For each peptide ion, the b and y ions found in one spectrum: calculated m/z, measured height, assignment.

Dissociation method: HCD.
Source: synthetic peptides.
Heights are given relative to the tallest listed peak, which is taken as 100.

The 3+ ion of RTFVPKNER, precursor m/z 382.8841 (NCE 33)
	643.35: 81 = y5
	601.35: 1 = b5
	546.30: 55 = y4
	504.29: 54 = b4
	418.20: 62 = y3
	405.22: 100 = b3
	322.18: 22 = y5(2+)
	304.16: 7 = y2
	273.65: 2 = y4(2+)
	258.16: 17 = b2
	175.12: 44 = y1

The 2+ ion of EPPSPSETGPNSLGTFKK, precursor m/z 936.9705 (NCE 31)
	1646.84: 14 = y16
	1462.75: 50 = y14
	1365.70: 10 = y13
	1278.67: 17 = y12
	1149.63: 49 = y11
	1048.58: 54 = y10
	991.56: 28 = y9
	872.45: 72 = y17(2+)
	863.92: 4 = b17(2+)
	823.92: 47 = y16(2+)
	780.46: 12 = y7
	731.88: 100 = y14(2+)
	693.43: 10 = y6
	580.35: 34 = y5
	523.32: 11 = y4
	422.28: 13 = y3
	411.19: 4 = b4
	275.21: 19 = y2
	227.10: 19 = b2
	147.11: 13 = y1

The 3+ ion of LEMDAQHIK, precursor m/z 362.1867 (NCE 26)
	842.42: 6 = y7
	825.36: 3 = b7
	711.38: 100 = y6
	596.35: 45 = y5
	525.31: 16 = y4
	489.20: 2 = b4
	486.23: 6 = y8(2+)
	421.71: 33 = y7(2+)
	397.26: 31 = y3
	356.19: 22 = y6(2+)
	298.68: 18 = y5(2+)
	263.16: 1 = y4(2+)
	260.20: 19 = y2
	243.13: 25 = b2
	147.11: 26 = y1

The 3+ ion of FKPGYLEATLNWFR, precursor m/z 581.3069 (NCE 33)
	1369.69: 1 = y11
	1312.67: 1 = y10
	1234.65: 1 = b11
	1149.61: 2 = y9
	1120.60: 1 = b10
	1036.52: 12 = y8
	1007.52: 7 = b9
	907.48: 26 = y7
	906.47: 6 = b8
	836.44: 34 = y6
	835.43: 7 = b7
	797.92: 1 = y13(2+)
	735.39: 41 = y5
	733.88: 4 = y12(2+)
	710.87: 1 = b12(2+)
	706.39: 5 = b6
	622.31: 100 = y4
	617.83: 1 = b11(2+)
	593.31: 5 = b5
	575.31: 1 = y9(2+)
	508.27: 35 = y3
	504.26: 1 = b9(2+)
	454.24: 1 = y7(2+)
	453.74: 1 = b8(2+)
	430.24: 1 = b4
	418.72: 2 = y6(2+)
	418.22: 2 = b7(2+)
	368.20: 3 = y5(2+)
	353.70: 1 = b6(2+)
	322.19: 20 = y2
	311.66: 2 = y4(2+)
	297.16: 1 = b5(2+)
	276.17: 27 = b2
	254.64: 1 = y3(2+)
	175.12: 17 = y1

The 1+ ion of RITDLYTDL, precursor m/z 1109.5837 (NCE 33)
	978.49: 90 = b8
	863.46: 5 = b7
	762.41: 4 = b6
	599.35: 9 = b5
	486.27: 100 = b4
	371.24: 3 = b3

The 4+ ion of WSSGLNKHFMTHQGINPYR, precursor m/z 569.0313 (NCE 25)
	847.44: 7 = y7
	750.86: 8 = y12(2+)
	719.38: 19 = y6
	713.84: 8 = b12(2+)
	700.34: 18 = b18(3+)
	696.35: 100 = y18(3+)
	682.33: 19 = y11(2+)
	667.34: 70 = y17(3+)
	638.32: 13 = y16(3+)
	619.32: 3 = y15(3+)
	613.63: 4 = b16(3+)
	608.80: 7 = y10(2+)
	575.62: 6 = b15(3+)
	549.28: 26 = y4
	543.61: 3 = y13(3+)
	543.28: 2 = y9(2+)
	537.92: 3 = b14(3+)
	529.26: 3 = b9(2+)
	518.91: 7 = b13(3+)
	500.91: 12 = y12(3+)
	492.75: 3 = y8(2+)
	476.23: 4 = b12(3+)
	435.24: 14 = y3
	424.22: 10 = y7(2+)
	275.14: 3 = y4(2+)
	274.12: 8 = b2
	175.12: 9 = y1

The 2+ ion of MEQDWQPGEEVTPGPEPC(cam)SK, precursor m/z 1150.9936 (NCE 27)
	1611.73: 5 = y15
	1483.67: 100 = y14
	1430.59: 3 = b12
	1386.62: 8 = y13
	1329.54: 5 = b11
	1200.56: 7 = y11
	1101.43: 4 = b9
	1071.51: 7 = y10
	972.45: 24 = y9
	871.40: 65 = y8
	818.31: 29 = b6
	774.35: 6 = y7
	742.34: 4 = y14(2+)
	717.32: 3 = y6
	690.26: 20 = b5
	504.18: 16 = b4
	491.23: 13 = y4
	389.15: 9 = b3
	261.09: 6 = b2

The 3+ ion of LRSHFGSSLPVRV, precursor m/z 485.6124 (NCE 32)
	985.52: 2 = b9
	961.55: 3 = y9
	872.44: 5 = b8
	814.48: 27 = y8
	757.46: 14 = y7
	698.37: 3 = b6
	670.42: 15 = y6
	669.38: 1 = b12(2+)
	641.35: 3 = b5
	591.32: 1 = b11(2+)
	583.39: 10 = y5
	541.79: 1 = b10(2+)
	494.28: 71 = b4
	493.26: 4 = b9(2+)
	481.28: 1 = y9(2+)
	470.31: 100 = y4
	436.72: 15 = b8(2+)
	393.21: 16 = b7(2+)
	373.26: 6 = y3
	357.22: 2 = b3
	349.69: 29 = b6(2+)
	321.18: 11 = b5(2+)
	292.20: 1 = y5(2+)
	274.19: 2 = y2
	270.19: 1 = b2
	247.65: 12 = b4(2+)
	235.66: 17 = y4(2+)
	118.09: 1 = y1

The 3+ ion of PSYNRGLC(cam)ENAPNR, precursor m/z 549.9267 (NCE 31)
	1262.56: 1 = b11
	1191.52: 1 = b10
	1077.48: 1 = b9
	1030.47: 2 = y9
	973.45: 1 = y8
	948.44: 1 = b8
	860.37: 3 = y7
	788.40: 3 = b7
	775.86: 100 = y13(2+)
	737.33: 1 = b13(2+)
	732.34: 41 = y12(2+)
	700.34: 5 = y6
	680.31: 1 = b12(2+)
	675.32: 1 = b6
	650.81: 9 = y11(2+)
	631.78: 3 = b11(2+)
	618.30: 1 = b5
	596.26: 5 = b10(2+)
	593.79: 2 = y10(2+)
	571.29: 10 = y5
	539.24: 3 = b9(2+)
	474.72: 3 = b8(2+)
	457.25: 7 = y4
	430.69: 1 = y7(2+)
	394.71: 2 = b7(2+)
	386.21: 12 = y3
	348.16: 1 = b3
	338.16: 1 = b6(2+)
	309.65: 1 = b5(2+)
	289.16: 1 = y2
	229.13: 1 = y4(2+)
	193.61: 1 = y3(2+)
	185.09: 8 = b2
	175.12: 3 = y1

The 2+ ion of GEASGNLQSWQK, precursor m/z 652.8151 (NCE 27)
	1158.52: 10 = b11
	1118.56: 32 = y10
	1047.52: 59 = y9
	960.49: 60 = y8
	903.47: 28 = y7
	757.35: 15 = b8
	676.34: 69 = y5
	624.30: 31 = y11(2+)
	559.78: 100 = y10(2+)
	548.28: 81 = y4
	524.26: 38 = y9(2+)
	516.20: 6 = b6
	461.25: 25 = y3
	345.14: 26 = b4
	275.17: 27 = y2
	258.11: 61 = b3
	187.07: 94 = b2
	147.11: 58 = y1